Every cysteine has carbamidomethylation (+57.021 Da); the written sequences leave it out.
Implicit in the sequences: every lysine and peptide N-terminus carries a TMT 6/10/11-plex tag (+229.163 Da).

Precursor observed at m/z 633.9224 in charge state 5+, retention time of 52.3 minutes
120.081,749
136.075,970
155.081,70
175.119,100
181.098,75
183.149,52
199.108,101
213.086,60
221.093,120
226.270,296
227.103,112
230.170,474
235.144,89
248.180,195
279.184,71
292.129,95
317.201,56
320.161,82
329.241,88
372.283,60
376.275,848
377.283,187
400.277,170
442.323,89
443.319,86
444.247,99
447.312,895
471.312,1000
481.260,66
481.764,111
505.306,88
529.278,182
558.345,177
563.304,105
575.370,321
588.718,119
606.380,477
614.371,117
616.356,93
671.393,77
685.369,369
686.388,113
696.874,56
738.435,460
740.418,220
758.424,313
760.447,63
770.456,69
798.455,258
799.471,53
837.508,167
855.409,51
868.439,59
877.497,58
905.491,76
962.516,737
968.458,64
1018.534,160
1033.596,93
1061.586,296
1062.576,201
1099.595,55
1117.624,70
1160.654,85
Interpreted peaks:
- y1, 376.28
- y2, 447.31
- y7, 962.52
- y7++, 481.76
- y8, 1099.60
- y13++, 855.41
- y15++, 968.46
- b1, 317.20
- b3, 529.28
- b5, 685.37
- b6, 798.46
- b8, 1018.53
- b9, 1117.62
- y3-H2O, 558.35
- a6, 770.46
- int. YGV, 320.16
- imm. Y, 136.08
- cleaved tag, 230.17
Leading candidate: SPDVGLYGVIPECGETYHSDLAEAK
Estimated confidence: 99%
PTMs: only the fixed ones; Calculated monoisotopic mass: 3164.5742 Da; Error: +0.5 ppm; From protein: Ras GTPase-activating-like protein IQGAP1 (IQGAP1, P46940); Residues the ladder does not order: P2-D3, V4-G5, Y7-G8, P11-E12, C13-Y17, S19-E23

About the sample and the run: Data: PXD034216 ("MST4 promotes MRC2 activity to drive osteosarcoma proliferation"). organism=Homo sapiens. Sample details: strain: SaOS-2; material: osteosarcoma cells; tmt mix: MST4 overexpression and empty vector control, three replicates each. The digestion used trypsin. Instrument used: Orbitrap Fusion. Fragmentation used: HCD.